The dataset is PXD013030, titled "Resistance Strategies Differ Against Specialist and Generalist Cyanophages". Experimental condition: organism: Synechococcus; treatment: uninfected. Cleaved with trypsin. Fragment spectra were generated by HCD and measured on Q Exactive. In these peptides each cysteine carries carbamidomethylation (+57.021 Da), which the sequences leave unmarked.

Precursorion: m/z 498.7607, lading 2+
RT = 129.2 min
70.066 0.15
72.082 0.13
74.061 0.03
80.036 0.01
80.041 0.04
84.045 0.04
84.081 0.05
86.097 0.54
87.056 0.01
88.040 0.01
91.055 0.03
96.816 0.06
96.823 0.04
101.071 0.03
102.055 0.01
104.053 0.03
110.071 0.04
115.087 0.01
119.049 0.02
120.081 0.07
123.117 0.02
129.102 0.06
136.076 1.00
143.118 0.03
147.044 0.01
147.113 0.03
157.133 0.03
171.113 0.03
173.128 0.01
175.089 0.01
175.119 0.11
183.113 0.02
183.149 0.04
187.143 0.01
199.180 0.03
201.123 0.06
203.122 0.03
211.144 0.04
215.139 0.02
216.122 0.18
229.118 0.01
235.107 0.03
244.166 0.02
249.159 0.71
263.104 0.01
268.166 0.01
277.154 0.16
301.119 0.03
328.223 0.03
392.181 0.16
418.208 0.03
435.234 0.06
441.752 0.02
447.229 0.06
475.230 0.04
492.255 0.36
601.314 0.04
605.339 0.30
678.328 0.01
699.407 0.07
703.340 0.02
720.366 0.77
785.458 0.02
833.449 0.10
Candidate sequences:
1) YLDLGPYR, probability 99%
Elemental formula: C47H69N11O13
Calculated mass: 995.5076 Da
Explained intensity: 75%
Cleavages seen: 6 of 7
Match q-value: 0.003
Neutral mass: 995.507 Da
Order not shown by the fragments: P6-Y7
Labelled peaks: 70.066 is immonium P; 86.097 is immonium L/I; 88.040 is immonium D; 136.076 is immonium Y; 143.118 is internal-LG-CO; 171.113 is internal-LG; 175.119 is y1; 201.123 is internal-LD-CO; 229.118 is internal-LD; 249.159 is a2; 268.166 is internal-LGP; 277.154 is b2; 392.181 is b3; 418.208 is y3-NH3; 435.234 is y3; 475.230 is y4-NH3; 492.255 is y4; 605.339 is y5; 703.340 is y6-NH3; 720.366 is y6; 833.449 is y7